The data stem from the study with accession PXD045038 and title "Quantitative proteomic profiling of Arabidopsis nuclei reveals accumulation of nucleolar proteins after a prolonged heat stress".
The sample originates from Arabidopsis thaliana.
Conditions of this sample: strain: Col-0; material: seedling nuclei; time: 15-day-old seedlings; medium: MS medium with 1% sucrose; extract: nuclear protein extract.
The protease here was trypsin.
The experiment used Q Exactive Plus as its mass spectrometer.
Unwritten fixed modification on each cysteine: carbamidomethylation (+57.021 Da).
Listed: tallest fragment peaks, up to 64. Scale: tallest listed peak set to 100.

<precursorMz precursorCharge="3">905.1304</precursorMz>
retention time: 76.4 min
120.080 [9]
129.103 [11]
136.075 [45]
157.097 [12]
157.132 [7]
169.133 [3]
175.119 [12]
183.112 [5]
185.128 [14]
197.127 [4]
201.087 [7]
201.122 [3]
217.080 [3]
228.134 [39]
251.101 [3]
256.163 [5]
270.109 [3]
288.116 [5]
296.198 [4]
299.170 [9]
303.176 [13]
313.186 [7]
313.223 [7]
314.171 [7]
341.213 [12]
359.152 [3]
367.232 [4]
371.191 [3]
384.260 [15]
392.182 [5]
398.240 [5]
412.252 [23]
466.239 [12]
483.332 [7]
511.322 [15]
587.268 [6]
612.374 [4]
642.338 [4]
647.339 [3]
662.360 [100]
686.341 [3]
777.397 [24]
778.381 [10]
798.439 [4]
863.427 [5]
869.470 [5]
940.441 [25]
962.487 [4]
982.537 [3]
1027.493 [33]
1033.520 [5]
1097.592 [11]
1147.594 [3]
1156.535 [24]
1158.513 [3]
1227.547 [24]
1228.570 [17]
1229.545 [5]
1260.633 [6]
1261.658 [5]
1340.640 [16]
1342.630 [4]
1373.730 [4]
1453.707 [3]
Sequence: GVALAVTDAALDYILAESYDPVYGAR
Confidence: 99%
PTMs: none
Molecular formula: C123H189N29O40
Calculated monoisotopic mass: 2712.3647 Da
Error: +1.7 ppm
Explained intensity: 82%
Cleavages seen: 20 of 25
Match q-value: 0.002
Source protein: Chaperone protein ClpB1 (CLPB1, P42730)
Position in protein: 792-817
Order not shown by the fragments: G1-V2, D8-A9, L11-D12, P21-V22, G24-A25
Fragment annotation: 129.103 a2; 136.075 imm Y; 157.097 b2; 157.132 internal AL-CO; 169.133 internal PV-CO; 175.119 y1; 183.112 internal VT-H2O; 185.128 internal AL; 197.127 internal PV; 201.087 internal AE; 201.122 internal VT; 217.080 internal TD; 228.134 b3; 251.101 internal SY; 256.163 internal ALA; 270.109 internal TDA-H2O; 288.116 internal TDA; 303.176 y3; 313.223 a4; 314.171 internal LAE; 341.213 b4; 359.152 internal TDAA; 371.191 internal DAAL; 384.260 a5; 392.182 internal LDY; 412.252 b5; 466.239 y4; 511.322 b6; 612.374 b7; 662.360 y6; 777.397 y7; 798.439 b9; 869.470 b10; 940.441 y8; 1027.493 y9; 1097.592 b12; 1156.535 y10; 1227.547 y11; 1260.633 b13; 1340.640 y12; 1373.730 b14; 1453.707 y13